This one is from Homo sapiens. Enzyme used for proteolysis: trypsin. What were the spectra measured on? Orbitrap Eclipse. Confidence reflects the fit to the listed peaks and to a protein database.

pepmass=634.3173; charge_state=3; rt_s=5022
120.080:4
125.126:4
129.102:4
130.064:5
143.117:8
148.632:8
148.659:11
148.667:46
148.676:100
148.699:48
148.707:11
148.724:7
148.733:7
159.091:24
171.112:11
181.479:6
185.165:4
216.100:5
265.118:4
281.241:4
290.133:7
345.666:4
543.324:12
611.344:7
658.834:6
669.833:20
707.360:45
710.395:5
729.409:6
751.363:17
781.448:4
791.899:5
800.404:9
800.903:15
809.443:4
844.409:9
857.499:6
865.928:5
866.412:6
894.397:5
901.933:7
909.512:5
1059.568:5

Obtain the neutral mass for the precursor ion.
Neutral mass: 1899.930 Da; formula: (m/z − 1.00728) × 3.

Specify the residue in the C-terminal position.
Arginine [R].

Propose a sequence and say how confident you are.
VAMWPEQSDKWPTAVR
Reliability: 99%

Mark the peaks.
ion	m/z
y5	543.32
y6	729.41
y7	857.50
y9	1059.57
y11²⁺	658.83
y12²⁺	707.36
y13²⁺	800.40
y14²⁺	865.93
b2	171.11
y13-NH3²⁺	791.90
a2	143.12
immonium W	159.09
y13²⁺ 13C	800.90

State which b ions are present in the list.
b2.